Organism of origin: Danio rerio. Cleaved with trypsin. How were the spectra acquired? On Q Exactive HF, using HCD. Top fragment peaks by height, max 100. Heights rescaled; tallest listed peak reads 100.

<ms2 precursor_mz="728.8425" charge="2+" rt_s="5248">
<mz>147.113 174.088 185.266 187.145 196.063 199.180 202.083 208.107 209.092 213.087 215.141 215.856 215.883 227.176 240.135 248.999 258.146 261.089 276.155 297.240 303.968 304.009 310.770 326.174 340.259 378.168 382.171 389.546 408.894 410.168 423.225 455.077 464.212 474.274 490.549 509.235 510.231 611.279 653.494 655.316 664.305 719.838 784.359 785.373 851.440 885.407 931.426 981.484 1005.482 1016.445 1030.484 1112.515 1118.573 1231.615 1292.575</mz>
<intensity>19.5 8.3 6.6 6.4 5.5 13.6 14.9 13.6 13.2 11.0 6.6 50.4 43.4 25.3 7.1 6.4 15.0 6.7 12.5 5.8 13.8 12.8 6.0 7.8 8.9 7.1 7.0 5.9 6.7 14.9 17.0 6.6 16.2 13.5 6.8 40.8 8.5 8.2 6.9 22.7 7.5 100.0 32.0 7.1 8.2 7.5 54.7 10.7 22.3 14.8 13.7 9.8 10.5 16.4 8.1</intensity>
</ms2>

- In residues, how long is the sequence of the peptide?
  The peptide has 12 residues.

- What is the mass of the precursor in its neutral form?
  Evaluating 2 × (m/z − 1.00728) gives 1455.670 Da.

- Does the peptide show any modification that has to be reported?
  Negative.

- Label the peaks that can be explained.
  147.113 y1
276.155 y2
423.225 y3
655.316 y5
784.359 y6
931.426 y7
1030.484 y8
258.146 y2-H2O
208.107 b2-H2O
209.092 b2-NH3
410.168 b4-NH3
509.235 b5-NH3
885.407 b8-H2O
1016.445 b9-H2O
1292.575 b11-H2O
719.838 prec-H2O++
174.088 internal-SN-CO
202.083 internal-SN
378.168 internal-FET

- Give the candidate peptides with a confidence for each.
  QPSNVFETMFEK (confidence 0.99)